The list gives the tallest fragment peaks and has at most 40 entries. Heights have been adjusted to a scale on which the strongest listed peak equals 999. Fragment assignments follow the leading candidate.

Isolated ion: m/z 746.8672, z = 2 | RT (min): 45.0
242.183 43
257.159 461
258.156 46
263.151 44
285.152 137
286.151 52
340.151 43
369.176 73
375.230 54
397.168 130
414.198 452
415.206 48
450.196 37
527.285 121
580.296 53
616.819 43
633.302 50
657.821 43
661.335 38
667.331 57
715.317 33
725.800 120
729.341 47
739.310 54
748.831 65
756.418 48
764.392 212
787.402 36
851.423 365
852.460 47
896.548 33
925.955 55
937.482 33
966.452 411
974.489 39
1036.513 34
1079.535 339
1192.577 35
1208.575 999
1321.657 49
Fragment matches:
257.159,a2+
285.152,b2+
375.230,y3+
397.168,b3-NH3+
414.198,b3+
527.285,b4+
661.335,y11++
667.331,y5+
729.341,b6+
764.392,y6+
851.423,y7+
966.452,y8+
1079.535,y9+
1208.575,y10+
1321.657,y11+
Peptide call: (+57.02)-NIEIDSPYEISR
Certainty: fairly high
Lower-ranked matches: none in contention
Modified residues: carbamidomethylation on the N-terminus
Precursor mass error: -0.5 ppm
Bonds covered: 8 of 11
From protein: Dolichyl-diphosphooligosaccharide--protein glycosyltransferase subunit 1 (RPN1, P04843)
Residues: 380-391
Organism: Homo sapiens
Residues the ladder does not order: Y8-E9, I10-R12

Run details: Taxonomy: Homo sapiens. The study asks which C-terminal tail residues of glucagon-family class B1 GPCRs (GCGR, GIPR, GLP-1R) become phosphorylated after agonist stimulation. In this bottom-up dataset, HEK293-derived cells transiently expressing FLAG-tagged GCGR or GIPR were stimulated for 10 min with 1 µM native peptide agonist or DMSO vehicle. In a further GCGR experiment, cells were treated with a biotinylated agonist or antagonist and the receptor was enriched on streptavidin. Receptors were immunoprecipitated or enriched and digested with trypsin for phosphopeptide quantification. Protein cleavage by trypsin.